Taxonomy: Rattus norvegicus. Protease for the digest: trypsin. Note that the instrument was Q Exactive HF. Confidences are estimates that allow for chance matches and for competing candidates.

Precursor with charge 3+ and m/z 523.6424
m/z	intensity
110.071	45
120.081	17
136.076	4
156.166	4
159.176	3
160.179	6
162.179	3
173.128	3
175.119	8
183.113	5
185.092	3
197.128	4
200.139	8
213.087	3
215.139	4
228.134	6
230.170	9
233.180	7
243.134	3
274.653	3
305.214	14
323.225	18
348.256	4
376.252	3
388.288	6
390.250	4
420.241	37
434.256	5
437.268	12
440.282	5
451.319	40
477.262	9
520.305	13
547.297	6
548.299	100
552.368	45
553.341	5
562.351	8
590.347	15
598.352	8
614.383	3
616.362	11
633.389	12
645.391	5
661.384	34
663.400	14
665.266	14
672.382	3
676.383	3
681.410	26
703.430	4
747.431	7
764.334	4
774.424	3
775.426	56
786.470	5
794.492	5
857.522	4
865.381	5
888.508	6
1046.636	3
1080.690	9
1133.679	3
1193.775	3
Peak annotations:
y1 +K[TMTpro]	451.32
y2 +T	552.37
y3 +E	681.41
y4 +I	794.49
b1 +[TMTpro]-D	420.24
b2 +Q	548.30
b3 +I	661.38
b4 +N	775.43
b5 +I	888.51
y3-H2O	663.40
a2	520.31
a3	633.39
a4	747.43
IN-CO internal	200.14
IE-CO internal	215.14
IN internal	228.13
IE internal	243.13
tag ion	305.21
Rank 1: [TMTpro]-DQINIETK[TMTpro], 99%
Modifications: a TMTpro tag on the N-terminus and a TMTpro tag on K8
Molecular formula: C56[13C]14H119N13[15N]4O22
Calculated mass: 1567.9067 Da
Precursor error: -0.8 ppm
Bonds covered: 7 of 7
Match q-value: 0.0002
Species: Rattus norvegicus
Neutral mass: 1567.905 Da
Order not fixed by the main ion series: none